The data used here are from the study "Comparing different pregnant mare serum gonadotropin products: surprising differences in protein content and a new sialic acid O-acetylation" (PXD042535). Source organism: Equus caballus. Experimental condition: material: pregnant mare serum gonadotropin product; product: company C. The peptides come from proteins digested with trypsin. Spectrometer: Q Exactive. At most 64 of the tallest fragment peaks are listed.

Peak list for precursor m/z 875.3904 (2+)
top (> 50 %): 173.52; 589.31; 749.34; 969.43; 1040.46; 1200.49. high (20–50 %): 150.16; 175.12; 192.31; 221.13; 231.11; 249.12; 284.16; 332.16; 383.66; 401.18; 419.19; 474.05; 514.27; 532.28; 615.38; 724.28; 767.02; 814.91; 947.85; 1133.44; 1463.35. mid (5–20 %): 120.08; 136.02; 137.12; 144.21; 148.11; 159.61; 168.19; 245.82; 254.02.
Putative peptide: FTTSIC[Carbamidomethyl]AGYC[Carbamidomethyl]PSMVR
Conf.: almost certain, 99%
PTMs: carbamidomethylation on C6 and carbamidomethylation on C10 | Formula: C74H116N20O23S3 | Precursor mass error: -1.2 ppm | Explained intensity: 54% | Protein's organism: Equus caballus
Ions assigned: 120.08 [immonium F], 175.12 [y1], 221.13 [a2], 231.11 [b2-H2O], 249.12 [b2], 332.16 [b3-H2O], 419.19 [b4-H2O], 532.28 [b5-H2O], 589.31 [y5], 749.34 [y6], 969.43 [y8], 1040.46 [y9], 1200.49 [y10]